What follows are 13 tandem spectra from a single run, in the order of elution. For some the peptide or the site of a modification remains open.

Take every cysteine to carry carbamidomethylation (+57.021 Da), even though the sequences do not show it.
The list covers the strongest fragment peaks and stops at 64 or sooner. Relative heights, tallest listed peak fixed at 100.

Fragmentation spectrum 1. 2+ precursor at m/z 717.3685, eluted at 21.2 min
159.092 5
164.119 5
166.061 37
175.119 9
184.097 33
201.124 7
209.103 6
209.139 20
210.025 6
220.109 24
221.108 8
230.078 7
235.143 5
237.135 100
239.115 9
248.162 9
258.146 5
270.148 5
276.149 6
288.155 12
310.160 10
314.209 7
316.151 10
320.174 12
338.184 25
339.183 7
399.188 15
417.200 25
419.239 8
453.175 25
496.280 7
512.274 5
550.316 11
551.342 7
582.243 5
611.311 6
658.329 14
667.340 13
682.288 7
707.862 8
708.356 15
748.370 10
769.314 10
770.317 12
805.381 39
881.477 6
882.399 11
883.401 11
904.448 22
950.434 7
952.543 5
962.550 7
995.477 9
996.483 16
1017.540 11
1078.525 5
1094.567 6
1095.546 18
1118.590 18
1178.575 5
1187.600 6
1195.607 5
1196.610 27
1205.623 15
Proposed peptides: unassigned

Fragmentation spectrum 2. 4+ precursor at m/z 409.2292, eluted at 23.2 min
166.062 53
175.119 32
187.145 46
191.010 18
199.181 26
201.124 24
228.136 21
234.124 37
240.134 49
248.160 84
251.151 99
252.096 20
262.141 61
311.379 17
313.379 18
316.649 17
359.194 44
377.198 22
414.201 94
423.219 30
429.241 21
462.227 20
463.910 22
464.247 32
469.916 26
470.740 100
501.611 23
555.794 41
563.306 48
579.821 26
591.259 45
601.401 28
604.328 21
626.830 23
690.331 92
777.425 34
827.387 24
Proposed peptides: {"LLHEGIGHTISVETK": 0.90}
Order not shown by the fragments: H3-H8, T9-I10, T14-K15
Assigned peaks:
199.181 → a2
228.136 → int GIG
248.160 → y2
359.194 → y3-H2O
377.198 → y3
429.241 → b8^2
469.916 → y13^3
563.306 → y5
579.821 → b11^2
626.830 → y12-H2O^2
777.425 → y7

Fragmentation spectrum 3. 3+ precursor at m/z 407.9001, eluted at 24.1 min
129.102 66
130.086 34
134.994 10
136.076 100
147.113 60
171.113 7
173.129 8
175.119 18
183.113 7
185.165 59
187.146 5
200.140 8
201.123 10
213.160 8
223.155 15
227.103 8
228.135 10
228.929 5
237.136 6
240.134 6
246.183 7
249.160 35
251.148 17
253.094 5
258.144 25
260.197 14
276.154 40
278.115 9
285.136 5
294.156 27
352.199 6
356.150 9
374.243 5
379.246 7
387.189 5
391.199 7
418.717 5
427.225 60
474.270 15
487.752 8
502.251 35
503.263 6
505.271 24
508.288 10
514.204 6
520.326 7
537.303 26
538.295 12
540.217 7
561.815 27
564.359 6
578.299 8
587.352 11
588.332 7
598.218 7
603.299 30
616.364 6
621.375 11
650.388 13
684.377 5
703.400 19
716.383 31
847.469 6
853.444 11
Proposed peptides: unknown

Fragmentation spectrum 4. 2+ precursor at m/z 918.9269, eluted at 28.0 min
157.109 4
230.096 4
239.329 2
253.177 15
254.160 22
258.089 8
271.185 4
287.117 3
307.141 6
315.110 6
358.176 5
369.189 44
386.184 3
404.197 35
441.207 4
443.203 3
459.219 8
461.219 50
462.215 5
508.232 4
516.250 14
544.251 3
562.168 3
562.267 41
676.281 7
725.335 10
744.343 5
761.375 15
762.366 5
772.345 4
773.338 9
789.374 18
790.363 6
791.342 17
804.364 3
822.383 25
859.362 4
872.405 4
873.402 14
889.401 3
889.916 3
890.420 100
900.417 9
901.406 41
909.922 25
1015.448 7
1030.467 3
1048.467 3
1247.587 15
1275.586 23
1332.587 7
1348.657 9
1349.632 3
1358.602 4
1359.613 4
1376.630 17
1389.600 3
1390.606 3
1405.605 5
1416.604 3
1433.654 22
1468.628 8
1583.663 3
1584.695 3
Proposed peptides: unassigned

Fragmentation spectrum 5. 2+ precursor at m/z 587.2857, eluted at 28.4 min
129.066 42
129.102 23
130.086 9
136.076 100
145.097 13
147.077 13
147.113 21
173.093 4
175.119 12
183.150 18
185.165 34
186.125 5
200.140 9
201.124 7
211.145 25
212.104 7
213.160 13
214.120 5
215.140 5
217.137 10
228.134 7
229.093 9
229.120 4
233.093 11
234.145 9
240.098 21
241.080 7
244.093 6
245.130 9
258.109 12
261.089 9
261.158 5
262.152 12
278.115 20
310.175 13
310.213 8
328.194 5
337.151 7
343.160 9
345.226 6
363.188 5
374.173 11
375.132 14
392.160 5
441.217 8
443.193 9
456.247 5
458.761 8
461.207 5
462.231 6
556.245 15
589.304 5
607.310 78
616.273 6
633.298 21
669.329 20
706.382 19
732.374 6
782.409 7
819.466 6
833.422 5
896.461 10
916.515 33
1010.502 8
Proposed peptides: no reliable match

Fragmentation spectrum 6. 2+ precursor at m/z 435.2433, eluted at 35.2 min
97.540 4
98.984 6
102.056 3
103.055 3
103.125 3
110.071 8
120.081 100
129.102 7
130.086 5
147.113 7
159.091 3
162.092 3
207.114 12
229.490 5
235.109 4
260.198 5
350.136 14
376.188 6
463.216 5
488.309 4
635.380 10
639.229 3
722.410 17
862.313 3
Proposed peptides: {"FSFDLIK": 0.90}
Order not shown by the fragments: D4-L5
Assigned peaks:
120.081 → imm. F
129.102 → y1-H2O
130.086 → y1-NH3
147.113 → y1
207.114 → a2
235.109 → b2
260.198 → y2
350.136 → int SFD
376.188 → int FDL
488.309 → y4
635.380 → y5
722.410 → y6

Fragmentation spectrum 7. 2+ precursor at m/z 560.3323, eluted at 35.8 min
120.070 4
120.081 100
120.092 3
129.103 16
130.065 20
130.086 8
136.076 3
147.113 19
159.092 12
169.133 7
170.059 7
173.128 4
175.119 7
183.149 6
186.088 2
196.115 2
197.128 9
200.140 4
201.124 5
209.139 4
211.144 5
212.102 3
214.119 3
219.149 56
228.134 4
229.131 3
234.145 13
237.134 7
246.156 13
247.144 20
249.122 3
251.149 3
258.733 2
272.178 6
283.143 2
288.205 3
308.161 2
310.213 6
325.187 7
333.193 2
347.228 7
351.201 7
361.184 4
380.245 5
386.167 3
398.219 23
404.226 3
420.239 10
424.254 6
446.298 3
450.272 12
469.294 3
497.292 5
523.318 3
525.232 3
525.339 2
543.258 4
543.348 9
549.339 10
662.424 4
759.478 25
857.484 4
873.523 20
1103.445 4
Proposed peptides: unidentified

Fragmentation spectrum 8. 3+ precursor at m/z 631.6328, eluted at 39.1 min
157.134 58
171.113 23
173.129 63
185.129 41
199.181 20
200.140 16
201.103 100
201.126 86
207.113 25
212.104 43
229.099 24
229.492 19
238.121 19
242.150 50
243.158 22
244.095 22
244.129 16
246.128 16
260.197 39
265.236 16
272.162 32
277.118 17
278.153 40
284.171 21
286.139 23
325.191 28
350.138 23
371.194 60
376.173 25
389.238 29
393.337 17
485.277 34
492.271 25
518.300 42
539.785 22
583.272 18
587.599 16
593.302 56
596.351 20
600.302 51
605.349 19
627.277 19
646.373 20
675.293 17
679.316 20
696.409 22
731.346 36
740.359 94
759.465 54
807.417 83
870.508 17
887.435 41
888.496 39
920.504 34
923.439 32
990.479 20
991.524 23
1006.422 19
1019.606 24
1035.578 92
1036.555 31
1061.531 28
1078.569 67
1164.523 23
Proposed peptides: {"KDDQLMTSSFFSDLMK": 0.90}
Order not shown by the fragments: K1-D2, D3-L5, T7-S9, S12-L14, M15-K16
Assigned peaks:
244.129 → b2
278.153 → y2
583.272 → b5-NH3
593.302 → y5
600.302 → b5
731.346 → b6
740.359 → y6
887.435 → y7

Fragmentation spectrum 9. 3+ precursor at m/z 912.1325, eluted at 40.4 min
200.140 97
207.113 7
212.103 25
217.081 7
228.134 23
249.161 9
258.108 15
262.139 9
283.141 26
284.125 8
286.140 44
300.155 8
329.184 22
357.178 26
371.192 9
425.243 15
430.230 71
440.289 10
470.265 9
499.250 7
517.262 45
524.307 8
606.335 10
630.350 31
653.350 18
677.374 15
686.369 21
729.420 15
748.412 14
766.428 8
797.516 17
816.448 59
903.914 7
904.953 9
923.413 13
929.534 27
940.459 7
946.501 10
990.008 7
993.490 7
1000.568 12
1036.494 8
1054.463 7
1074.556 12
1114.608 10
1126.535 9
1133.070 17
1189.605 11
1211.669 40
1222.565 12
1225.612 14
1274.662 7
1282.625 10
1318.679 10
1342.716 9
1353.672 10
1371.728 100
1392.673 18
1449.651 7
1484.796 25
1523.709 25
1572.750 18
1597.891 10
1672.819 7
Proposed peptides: none found
Seems to contain ions of: NITDADDETYIIPTVQSTFHDIVK (3+), giving b2 228.134, b3 329.184, y8 946.501, y9 1074.556, y12 1371.728, y14 1597.891

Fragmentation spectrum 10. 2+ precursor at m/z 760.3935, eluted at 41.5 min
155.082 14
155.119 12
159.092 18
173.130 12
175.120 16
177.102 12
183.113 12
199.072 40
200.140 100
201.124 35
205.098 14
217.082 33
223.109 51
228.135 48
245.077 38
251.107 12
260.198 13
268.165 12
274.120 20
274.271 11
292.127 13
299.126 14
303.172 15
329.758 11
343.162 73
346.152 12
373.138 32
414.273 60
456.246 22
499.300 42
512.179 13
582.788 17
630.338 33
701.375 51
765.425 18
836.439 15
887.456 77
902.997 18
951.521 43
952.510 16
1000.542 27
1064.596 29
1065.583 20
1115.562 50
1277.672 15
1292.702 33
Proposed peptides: unidentified
Seems to contain ions of: NIDIISVYNIIDK (2+), giving b2 228.135, b3 343.162, b4 456.246, y8 951.521, y9 1064.596, y11 1292.702

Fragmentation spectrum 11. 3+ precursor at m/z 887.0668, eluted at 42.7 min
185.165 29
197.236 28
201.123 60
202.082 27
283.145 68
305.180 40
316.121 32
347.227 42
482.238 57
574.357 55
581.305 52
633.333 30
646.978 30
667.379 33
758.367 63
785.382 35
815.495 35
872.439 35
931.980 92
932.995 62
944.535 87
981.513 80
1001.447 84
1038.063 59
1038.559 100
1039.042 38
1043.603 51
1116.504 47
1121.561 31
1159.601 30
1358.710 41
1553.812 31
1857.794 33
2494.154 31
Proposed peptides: {"LSNNPYLCFECFINEMNAHTGK": 0.60, "something else": 0.40}
Assigned peaks:
201.123 → b2
305.180 → y3
758.367 → y7
785.382 → b7-NH3
1001.447 → y9
1857.794 → y15

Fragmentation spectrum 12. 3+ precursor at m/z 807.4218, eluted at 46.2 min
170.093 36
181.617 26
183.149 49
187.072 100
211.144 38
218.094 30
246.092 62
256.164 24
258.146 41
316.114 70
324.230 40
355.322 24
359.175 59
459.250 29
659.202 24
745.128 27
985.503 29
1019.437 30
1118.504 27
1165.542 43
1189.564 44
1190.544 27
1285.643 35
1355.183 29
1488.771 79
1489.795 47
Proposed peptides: no confident match

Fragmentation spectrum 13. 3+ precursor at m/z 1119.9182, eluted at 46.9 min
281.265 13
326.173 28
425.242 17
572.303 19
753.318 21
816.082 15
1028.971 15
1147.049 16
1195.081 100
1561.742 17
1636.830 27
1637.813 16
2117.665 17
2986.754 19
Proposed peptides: unidentified

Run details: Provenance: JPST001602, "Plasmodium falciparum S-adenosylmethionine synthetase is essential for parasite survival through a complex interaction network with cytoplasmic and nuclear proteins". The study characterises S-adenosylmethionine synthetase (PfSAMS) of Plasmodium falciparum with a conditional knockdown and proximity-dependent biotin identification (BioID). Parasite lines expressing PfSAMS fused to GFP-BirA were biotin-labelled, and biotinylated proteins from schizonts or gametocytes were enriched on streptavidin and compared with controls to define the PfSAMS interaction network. Recorded for this sample: organism: Plasmodium falciparum; strain: NF54; extract: streptavidin pull-down of biotinylated proteins; method: nanoLC-MS/MS Orbitrap Exploris 480 DDA positive mode. Protease: trypsin. The fragments were produced by HCD.